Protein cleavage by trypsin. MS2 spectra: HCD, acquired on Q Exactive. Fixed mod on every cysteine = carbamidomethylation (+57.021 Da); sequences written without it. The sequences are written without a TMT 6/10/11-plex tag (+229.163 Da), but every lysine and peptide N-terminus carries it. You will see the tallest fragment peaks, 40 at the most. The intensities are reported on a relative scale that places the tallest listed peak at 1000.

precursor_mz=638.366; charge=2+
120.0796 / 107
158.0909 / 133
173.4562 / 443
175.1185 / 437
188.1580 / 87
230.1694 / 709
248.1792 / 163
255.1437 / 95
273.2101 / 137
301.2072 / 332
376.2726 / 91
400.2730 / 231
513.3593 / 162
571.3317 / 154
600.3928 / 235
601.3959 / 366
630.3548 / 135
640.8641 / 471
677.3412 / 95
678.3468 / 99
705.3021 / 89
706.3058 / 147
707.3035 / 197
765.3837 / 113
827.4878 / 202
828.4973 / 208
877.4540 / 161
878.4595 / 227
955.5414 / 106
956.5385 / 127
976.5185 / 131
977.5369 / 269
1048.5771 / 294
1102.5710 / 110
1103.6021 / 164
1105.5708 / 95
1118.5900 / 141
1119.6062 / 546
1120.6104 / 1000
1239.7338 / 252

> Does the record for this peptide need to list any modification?
Modifications to report: none.

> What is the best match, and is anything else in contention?
AVLSPEQFR
Assignment confidence: 0.98

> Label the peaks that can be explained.
175.12 = y1 | 301.21 = b1 | 400.27 = b2 | 513.36 = b3 | 600.39 = b4 | 158.09 = y1-NH3 | 273.21 = a1 | 120.08 = imm F | 230.17 = intact tag

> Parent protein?
Peptide methionine sulfoxide reductase B4 (MSRB4, Q9M0Z5), residues 17 to 25 (shared; other genes: 6).

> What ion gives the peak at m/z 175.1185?
The m/z 175.1185 peak is y1, meaning the last residue (R), charge 1+.

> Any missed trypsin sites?
None.

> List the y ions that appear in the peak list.
y1.